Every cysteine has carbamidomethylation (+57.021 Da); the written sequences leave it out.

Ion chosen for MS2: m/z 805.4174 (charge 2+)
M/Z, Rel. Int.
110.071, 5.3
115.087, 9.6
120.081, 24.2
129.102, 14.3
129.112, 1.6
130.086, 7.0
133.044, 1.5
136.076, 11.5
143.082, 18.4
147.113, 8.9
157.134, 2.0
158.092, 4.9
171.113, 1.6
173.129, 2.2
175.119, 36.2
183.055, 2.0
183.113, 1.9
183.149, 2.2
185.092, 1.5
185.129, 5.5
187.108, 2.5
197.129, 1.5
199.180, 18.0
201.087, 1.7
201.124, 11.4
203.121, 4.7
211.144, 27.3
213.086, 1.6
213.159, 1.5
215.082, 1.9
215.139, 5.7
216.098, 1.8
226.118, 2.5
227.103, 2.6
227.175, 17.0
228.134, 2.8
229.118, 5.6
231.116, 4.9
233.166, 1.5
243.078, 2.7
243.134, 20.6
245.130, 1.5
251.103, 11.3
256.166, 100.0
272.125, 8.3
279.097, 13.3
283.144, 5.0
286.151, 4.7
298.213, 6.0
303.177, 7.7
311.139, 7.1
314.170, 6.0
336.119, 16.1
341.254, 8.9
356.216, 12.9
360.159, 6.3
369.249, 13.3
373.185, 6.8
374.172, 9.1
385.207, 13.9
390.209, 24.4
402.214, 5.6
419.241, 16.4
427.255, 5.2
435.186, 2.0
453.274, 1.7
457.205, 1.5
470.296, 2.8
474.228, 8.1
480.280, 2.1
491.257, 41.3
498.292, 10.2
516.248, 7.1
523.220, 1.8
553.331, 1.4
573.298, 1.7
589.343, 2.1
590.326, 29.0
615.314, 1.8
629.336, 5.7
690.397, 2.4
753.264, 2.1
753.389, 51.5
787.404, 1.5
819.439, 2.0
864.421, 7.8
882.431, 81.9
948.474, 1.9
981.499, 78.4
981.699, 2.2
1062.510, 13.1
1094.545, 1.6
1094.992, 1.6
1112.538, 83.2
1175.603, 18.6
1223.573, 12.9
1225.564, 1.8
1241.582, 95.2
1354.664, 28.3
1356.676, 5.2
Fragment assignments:
175.119  y1 +R
303.177  y2 +Q
390.209  y3 +S
491.257  y4 +T
590.326  y5 +V
753.389  y6 +Y
882.431  y7 +E
981.499  y8 +V
1112.538  y9 +M
1241.582  y10 +E
1354.664  y11 +L
143.082  b2 +AA
256.166  b3 +L
369.249  b4 +L
498.292  b5 +E
629.336  b6 +M
158.092  y1-NH3
286.151  y2-NH3
373.185  y3-NH3
474.228  y4-NH3
573.298  y5-NH3
864.421  y7-H2O
1223.573  y10-H2O
480.280  b5-H2O
115.087  a2
341.254  a4
470.296  a5
157.134  int AL-CO
173.129  int VT-CO
183.113  int VT-H2O
185.129  int AL
199.180  int LL-CO
201.124  int VT
203.121  int MV-CO
215.139  int LE-CO
216.098  int SQ
227.175  int LL
229.118  int VE
231.116  int MV
243.134  int LE
298.213  int ALL
356.216  int LLE
360.159  int EMV
374.172  int LEM
427.255  int ALLE
523.220  int MVEY
129.112  imm(R)
136.076  imm(Y)
Proposed sequence: AALLEMVEYVTSQR [0.99]
PTMs: none
Calculated monoisotopic mass: 1608.8181 Da
Precursor mass error: +1.3 ppm
Bonds covered: 12 of 13
Neutral mass: 1608.820 Da
Residues the ladder does not order: none

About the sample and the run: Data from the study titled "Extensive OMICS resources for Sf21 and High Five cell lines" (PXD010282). The study covers Spodoptera frugiperda and Trichoplusia ni. Sample details: strain: Sf21; material: cells; extract: tryptic peptides, high pH reversed-phase prefractionated; method: MaxQuant Andromeda peak list, HCD FTMS. Digest: trypsin. Fragment m/z values are singly charged equivalents where a charge could be assigned, and as recorded otherwise.